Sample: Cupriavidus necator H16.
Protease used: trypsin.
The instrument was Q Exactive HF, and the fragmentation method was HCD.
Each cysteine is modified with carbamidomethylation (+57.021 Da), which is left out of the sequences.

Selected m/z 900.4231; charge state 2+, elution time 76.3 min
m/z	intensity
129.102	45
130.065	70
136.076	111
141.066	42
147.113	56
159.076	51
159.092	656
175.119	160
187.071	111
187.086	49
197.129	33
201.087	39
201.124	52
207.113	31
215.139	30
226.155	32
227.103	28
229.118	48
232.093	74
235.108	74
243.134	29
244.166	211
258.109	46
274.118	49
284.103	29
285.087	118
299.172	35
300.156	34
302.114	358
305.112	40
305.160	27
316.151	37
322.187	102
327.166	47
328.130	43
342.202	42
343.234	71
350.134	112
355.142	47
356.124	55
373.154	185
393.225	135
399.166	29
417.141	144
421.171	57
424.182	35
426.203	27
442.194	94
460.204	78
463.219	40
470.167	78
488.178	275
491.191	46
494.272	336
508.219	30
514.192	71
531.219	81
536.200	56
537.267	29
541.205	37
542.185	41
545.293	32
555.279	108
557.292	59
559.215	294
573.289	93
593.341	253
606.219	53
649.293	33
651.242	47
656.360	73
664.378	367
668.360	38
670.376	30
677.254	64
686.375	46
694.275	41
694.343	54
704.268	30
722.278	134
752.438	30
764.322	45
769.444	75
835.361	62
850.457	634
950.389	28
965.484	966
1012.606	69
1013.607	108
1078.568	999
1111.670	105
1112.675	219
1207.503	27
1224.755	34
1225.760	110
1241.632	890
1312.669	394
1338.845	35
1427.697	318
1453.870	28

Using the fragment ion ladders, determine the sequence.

The 2+ precursor at m/z 900.4231 corresponds to a neutral mass of 1798.832 Da.

y ladder as read from the C-terminus, with water plus a proton (19.018) as the base:
y1 175.119: +156.101 = R
y2 322.187: +147.068 = F
y3 393.225: +71.038 = A
y4 494.272: +101.047 = T
y5 593.341: +99.069 = V
y6 664.378: +71.037 = A
y7 850.457: +186.079 = W
y8 965.484: +115.027 = D
y9 1078.568: +113.084 = L/I
y10 1241.632: +163.064 = Y
y11 1312.669: +71.037 = A
y12 1427.697: +115.028 = D
Delta (MH+ - last y): 372.14 = a gap consistent with W + W

Here is the b series, read from the N-terminus and starting from a proton (1.007):
b? 187.071: +186.064 = a mass that would fit W, or A + D, or E + G
b? 373.154: +186.083 = W
b? 488.178: +115.024 = D
b? 559.215: +71.037 = A
b? 722.278: +163.063 = Y
b? 835.361: +113.083 = L/I
b? 950.389: +115.028 = D
b? 1207.503: +257.114 = a mass that would fit A + W, or E + Q

The steps fix [186.064]WDAYLDWAVTAFR, where a mass stands for residues that they leave open. I and L are not distinguished.

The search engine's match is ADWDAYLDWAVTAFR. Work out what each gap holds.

The gap of 186.064 is AD, calculated 186.064.
Total: 1798.831 Da calculated, 1798.832 Da from the precursor.

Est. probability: 99%
Ion assignments:
| m/z | ion |
|---|---|
| 136.076 | Y immonium |
| 159.076 | a(2) |
| 159.092 | W immonium |
| 175.119 | y(1) |
| 187.071 | b(2) |
| 201.124 | internal VT |
| 207.113 | internal AY-CO |
| 229.118 | internal LD |
| 235.108 | internal AY |
| 274.118 | internal DW-CO |
| 302.114 | internal DW |
| 305.160 | y(2)-NH3 |
| 322.187 | y(2) |
| 350.134 | internal DAY |
| 355.142 | b(3)-H2O |
| 373.154 | b(3) |
| 393.225 | y(3) |
| 417.141 | internal DWD |
| 463.219 | internal DAYL |
| 470.167 | b(4)-H2O |
| 488.178 | b(4) |
| 494.272 | y(4) |
| 531.219 | a(5) |
| 541.205 | b(5)-H2O |
| 559.215 | b(5) |
| 593.341 | y(5) |
| 664.378 | y(6) |
| 704.268 | b(6)-H2O |
| 722.278 | b(6) |
| 835.361 | b(7) |
| 850.457 | y(7) |
| 950.389 | b(8) |
| 965.484 | y(8) |
| 1078.568 | y(9) |
| 1207.503 | b(10) |
| 1241.632 | y(10) |
| 1312.669 | y(11) |
| 1427.697 | y(12) |
Apparently also in the isolation window: SGSIDLIVIDSVAALVPK/2 at m/z 899.02, with y(1) 147.113, b(3) 232.093, y(2) 244.166, y(3) 343.234, b(5) 460.204, b(6) 573.289, b(7) 686.375, y(10) 1012.606, y(11) 1111.670, y(12) 1224.755